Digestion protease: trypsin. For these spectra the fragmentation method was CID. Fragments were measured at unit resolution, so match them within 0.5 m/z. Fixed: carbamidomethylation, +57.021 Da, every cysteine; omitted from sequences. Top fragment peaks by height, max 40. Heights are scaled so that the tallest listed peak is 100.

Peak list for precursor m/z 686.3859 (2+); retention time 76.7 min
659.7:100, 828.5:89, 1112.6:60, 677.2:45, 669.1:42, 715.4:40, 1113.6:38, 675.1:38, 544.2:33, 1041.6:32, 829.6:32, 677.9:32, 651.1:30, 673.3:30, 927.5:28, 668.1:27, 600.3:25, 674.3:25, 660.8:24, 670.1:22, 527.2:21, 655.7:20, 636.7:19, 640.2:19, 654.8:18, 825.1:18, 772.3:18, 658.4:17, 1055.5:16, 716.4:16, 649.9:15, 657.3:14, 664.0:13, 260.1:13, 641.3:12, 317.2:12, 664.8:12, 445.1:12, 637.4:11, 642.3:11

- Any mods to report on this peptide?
  Modifications to report: none.

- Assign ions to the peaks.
  317.2: y3 +GLK; 600.3: y6 +GLL; 715.4: y7 +D; 828.5: y8 +L; 927.5: y9 +V; 1041.6: y10 +N; 1112.6: y11 +A; 445.1: b4; 544.2: b5 +V; 657.3: b6 +L; 772.3: b7 +D; 1055.5: b10 +GLL; 527.2: b5-NH3; 640.2: b6-NH3; 260.1: b2 or y2; 677.2: p-H2O++; 716.4: y7 isotope; 829.6: y8 isotope; 1113.6: y11 isotope

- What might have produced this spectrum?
  VCANVLDGLLGLK
Est. probability: 0.99

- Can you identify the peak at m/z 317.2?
  mz=317.2; ion=y3; description=the last 3 residues (GLK), charge 1+

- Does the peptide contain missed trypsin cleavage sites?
  None were missed.

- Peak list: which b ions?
  b4, b5, b6, b7 and b10.